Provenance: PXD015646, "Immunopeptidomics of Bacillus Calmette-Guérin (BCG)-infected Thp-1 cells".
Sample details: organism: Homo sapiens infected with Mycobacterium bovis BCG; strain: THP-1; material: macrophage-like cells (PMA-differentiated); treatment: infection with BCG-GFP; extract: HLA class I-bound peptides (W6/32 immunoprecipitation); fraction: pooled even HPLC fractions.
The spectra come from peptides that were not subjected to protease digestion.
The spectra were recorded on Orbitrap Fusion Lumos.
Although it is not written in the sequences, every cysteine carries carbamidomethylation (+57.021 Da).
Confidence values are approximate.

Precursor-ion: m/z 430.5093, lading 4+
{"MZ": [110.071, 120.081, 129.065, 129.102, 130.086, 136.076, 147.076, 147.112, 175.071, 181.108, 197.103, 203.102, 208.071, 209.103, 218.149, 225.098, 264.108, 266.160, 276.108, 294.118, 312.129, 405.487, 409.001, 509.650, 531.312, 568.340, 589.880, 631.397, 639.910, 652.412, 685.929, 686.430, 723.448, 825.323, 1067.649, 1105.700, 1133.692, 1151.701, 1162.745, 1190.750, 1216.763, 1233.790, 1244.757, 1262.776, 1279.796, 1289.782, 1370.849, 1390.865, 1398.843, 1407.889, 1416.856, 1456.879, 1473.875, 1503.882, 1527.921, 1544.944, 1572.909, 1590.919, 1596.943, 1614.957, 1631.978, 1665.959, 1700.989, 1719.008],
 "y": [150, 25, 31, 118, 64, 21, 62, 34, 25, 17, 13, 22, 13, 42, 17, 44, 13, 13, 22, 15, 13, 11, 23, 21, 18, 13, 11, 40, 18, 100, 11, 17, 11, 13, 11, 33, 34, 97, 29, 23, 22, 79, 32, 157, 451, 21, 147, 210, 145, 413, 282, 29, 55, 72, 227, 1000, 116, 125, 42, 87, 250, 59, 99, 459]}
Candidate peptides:
1. SSHKTFRIKRFLAK: confident
Calculated mass: 1718.0104 Da
Bond coverage: 7 of 13
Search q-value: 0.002
Measured neutral mass: 1718.008 Da
Stretches of unproven order: F6-L12
Peak labels:
147.112  y1
218.149  y2
589.880  y9(2+)
1279.796  y10
1407.889  y11
1544.944  y12
1631.978  y13
175.071  b2
312.129  b3
1572.909  b13
129.102  y1-H2O
130.086  y1-NH3
1262.776  y10-NH3
631.397  y10-H2O(2+)
1390.865  y11-NH3
1527.921  y12-NH3
1614.957  y13-NH3
294.118  b3-H2O
147.076  a2
1719.008  parent
197.103  internal-SH-CO
225.098  internal-SH
266.160  internal-HK
110.071  immonium H
120.081  immonium F